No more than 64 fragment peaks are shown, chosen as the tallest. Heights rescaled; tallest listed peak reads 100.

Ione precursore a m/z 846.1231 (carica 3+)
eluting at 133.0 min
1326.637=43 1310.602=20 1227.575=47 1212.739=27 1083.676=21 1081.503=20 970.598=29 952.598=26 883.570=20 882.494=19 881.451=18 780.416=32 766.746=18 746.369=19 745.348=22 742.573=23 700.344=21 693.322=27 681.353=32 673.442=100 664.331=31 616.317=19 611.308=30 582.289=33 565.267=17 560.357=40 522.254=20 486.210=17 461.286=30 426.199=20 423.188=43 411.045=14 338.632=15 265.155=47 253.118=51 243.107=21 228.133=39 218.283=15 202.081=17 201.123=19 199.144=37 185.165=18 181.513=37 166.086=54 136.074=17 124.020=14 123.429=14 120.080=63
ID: VLPHLIPLSIENNLNLNQFNSF
P(correct): 0.90
Modified residues: none
Theoretical neutral mass: 2535.3486 Da
Precursor error: -0.4 ppm
Backbone bonds with an ion: 8 of 21
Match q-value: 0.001
Species: Homo sapiens
Peptide ends: one end was not made by the enzyme
Residues whose order the peaks leave open: V1-L5, P7-L8, N12-N20
Peak annotations: 120.080 is Imm-F, 166.086 is y1+, 185.165 is a2+, 253.118 is y2+, 461.286 is int LPHL, 560.357 is b5+, 673.442 is b6+, 882.494 is b16-NH3++, 883.570 is b8+, 952.598 is b9-H2O+, 970.598 is b9+, 1083.676 is b10+, 1212.739 is b11+

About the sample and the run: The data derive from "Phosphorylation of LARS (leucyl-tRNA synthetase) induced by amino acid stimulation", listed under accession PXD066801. The sample analysed here came from Homo sapiens. Sample conditions: strain: HEK293T; material: cells; genotype: overexpression of FLAG-tagged LARS; extract: anti-FLAG affinity purification, in-gel digest of LARS band. The enzyme used for digestion was trypsin. Data were collected on Orbitrap Eclipse.